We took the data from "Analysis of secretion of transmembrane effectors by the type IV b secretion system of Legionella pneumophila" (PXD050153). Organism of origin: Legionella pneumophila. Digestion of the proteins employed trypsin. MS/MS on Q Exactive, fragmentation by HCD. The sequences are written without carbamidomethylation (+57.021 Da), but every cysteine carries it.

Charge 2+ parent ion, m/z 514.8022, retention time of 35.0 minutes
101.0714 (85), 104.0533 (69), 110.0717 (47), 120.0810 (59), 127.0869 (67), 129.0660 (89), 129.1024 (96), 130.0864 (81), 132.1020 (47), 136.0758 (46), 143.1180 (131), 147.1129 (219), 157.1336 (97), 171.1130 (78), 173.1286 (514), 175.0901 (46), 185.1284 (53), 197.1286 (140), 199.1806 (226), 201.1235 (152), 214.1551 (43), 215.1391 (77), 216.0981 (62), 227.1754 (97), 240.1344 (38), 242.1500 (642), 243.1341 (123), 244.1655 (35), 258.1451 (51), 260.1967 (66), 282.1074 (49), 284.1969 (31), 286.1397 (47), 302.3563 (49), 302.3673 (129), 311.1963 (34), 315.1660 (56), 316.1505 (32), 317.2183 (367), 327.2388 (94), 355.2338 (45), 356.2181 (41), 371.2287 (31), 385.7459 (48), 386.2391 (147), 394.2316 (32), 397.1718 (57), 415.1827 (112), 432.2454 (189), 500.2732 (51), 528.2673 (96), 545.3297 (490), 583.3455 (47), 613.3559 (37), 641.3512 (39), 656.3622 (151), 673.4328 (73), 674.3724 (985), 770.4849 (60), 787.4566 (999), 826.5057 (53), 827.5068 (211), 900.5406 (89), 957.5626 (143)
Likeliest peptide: AGLLEIDGIK
Reliability: near certain, 99%
Modifications: none
Intensity explained: 68%
Backbone bonds with an ion: 9 of 9
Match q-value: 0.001
Residues the ladder does not order: none
Marked peaks: 101.0714 is a2, 129.0660 is b2, 129.1024 is y1-H2O, 130.0864 is y1-NH3, 143.1180 is internal-GL-CO, 147.1129 is y1, 171.1130 is internal-GL, 199.1806 is internal-LL-CO, 214.1551 is a3, 215.1391 is internal-LE-CO, 227.1754 is internal-LL, 242.1500 is b3, 243.1341 is internal-LE, 260.1967 is y2, 284.1969 is internal-GLL, 286.1397 is internal-IDG, 317.2183 is y3, 327.2388 is a4, 355.2338 is b4, 356.2181 is internal-LLE, 394.2316 is y7++, 415.1827 is internal-EIDG, 432.2454 is y4, 545.3297 is y5, 656.3622 is y6-H2O, 674.3724 is y6, 787.4566 is y7, 900.5406 is y8, 957.5626 is y9